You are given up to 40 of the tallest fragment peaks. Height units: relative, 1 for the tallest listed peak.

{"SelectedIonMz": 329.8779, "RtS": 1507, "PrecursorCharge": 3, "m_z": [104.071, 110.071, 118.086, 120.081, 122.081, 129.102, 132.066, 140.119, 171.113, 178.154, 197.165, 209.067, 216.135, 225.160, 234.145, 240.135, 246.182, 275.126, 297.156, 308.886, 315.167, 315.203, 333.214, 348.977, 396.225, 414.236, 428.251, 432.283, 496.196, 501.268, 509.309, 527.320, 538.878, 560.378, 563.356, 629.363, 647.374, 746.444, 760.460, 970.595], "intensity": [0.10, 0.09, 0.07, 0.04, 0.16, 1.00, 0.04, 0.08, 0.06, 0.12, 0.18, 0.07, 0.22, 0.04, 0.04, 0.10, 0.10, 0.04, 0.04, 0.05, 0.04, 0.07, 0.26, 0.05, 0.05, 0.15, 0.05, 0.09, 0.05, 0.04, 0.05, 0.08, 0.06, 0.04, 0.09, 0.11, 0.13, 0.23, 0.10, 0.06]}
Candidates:
1. KIGEKVSKV | almost certain, 99%
Mods: none | Calculated mass: 986.6124 Da | Explained intensity: 27% | Cleavages seen: 6 of 8 | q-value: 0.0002 | Species: Homo sapiens
Ion assignments:
118.086: y1
225.160: b2-NH3
246.182: y2
297.156: int GEK-H2O
315.167: int GEK
315.203: y3-H2O
333.214: y3
414.236: int GEKV
428.251: b4
432.283: y4
560.378: y5
746.444: y7

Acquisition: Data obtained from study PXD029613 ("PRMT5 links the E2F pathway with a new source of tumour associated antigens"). The sample under study is from Homo sapiens. Immunopeptidomics of HLA class I peptides from HCT116 colon cancer cells treated with the PRMT5 inhibitor T1-44 or DMSO vehicle. The aim is to find retained-intron-derived peptides presented on MHC class I after PRMT5 inhibition. Conditions of this sample: strain: HCT116; material: colon cancer cells. No enzymatic digestion preceded the measurement of these peptides. For these measurements the instrument was Orbitrap Fusion Lumos.